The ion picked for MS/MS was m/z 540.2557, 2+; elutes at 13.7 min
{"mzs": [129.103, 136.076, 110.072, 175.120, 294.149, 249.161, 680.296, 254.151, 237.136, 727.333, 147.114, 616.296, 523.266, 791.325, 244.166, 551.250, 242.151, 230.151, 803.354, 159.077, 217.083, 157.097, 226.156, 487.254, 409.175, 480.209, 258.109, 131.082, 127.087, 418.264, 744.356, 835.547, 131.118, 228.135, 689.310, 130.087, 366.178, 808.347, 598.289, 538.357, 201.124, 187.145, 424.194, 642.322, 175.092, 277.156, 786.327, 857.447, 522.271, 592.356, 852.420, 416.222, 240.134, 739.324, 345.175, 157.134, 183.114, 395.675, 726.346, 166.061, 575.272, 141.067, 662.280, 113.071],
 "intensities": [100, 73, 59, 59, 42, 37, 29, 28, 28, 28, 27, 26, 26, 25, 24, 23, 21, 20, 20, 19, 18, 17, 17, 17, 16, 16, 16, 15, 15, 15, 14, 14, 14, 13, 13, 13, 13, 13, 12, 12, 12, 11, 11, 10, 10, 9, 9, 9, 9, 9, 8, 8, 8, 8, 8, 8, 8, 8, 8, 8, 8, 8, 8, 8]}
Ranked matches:
#1 GTIQEAADM[+15.9949]K	confident, 99%
Mods: oxidation on M9
Chemical formula: C43H74N12O18S
Intensity explained: 42%
Cleavages seen: 8 of 9
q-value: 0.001
Neutral mass: 1078.497 Da
Order not fixed by the main ion series: G1-T2
Interpreted peaks:
* 147.114 = y(1) +K
* 294.149 = y(2) +M[+15.9949]
* 409.175 = y(3) +D
* 480.209 = y(4) +A
* 551.250 = y(5) +A
* 680.296 = y(6) +E
* 808.347 = y(7) +Q
* 159.077 = b(2) +GT
* 129.103 = y(1)-H2O
* 130.087 = y(1)-NH3
* 230.151 = y(2)-CH4SO
* 345.175 = y(3)-CH4SO
* 487.254 = y(5)-CH4SO
* 616.296 = y(6)-CH4SO
* 662.280 = y(6)-H2O
* 744.356 = y(7)-CH4SO
* 791.325 = y(7)-NH3
* 395.675 = y(7)-H2O++
* 141.067 = b(2)-H2O
* 254.151 = b(3)-H2O
* 131.082 = a(2)
* 244.166 = a(3)
* 258.109 = int AAD

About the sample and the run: The proteins underwent trypsin digestion. The spectra were recorded with HCD fragmentation.